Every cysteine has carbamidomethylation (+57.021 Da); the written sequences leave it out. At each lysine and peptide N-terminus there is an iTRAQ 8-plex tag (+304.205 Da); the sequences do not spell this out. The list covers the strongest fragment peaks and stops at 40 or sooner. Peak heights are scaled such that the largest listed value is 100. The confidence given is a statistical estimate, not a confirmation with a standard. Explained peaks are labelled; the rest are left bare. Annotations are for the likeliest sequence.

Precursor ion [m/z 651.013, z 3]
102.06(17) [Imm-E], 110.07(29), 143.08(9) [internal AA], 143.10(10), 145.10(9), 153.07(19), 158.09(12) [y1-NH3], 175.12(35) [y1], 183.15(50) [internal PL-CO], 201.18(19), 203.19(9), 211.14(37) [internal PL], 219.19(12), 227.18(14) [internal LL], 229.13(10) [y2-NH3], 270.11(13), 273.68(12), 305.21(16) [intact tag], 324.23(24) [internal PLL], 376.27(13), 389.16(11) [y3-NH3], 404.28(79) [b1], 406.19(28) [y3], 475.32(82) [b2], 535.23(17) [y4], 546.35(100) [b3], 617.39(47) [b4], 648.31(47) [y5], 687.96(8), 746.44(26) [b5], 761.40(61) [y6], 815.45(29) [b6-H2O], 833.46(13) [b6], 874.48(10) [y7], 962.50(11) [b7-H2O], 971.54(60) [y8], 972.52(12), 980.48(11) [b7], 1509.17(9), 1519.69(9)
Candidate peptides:
* VAAAESM[Oxidation]PLLLECAR	very high
Molecular formula: C76[13C]7H143N22[15N]O26S2
Intensity explained: 82%
Cleavages seen: 13 of 14
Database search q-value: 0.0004
Protein match: Importin 5 (Ipo5, A0ABK0LAL4)
Measured neutral mass: 1950.017 Da

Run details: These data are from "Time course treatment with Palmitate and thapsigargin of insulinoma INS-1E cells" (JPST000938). Species of origin: Rattus rattus. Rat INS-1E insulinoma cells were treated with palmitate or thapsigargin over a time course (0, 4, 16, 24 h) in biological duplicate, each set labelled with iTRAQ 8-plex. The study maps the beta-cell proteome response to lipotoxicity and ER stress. Recorded for this sample: material: INS-1E insulinoma cells; strain: INS-1E. Protease used: trypsin. The peptide ions were fragmented by HCD; the mass spectrometer was LTQ Orbitrap Velos.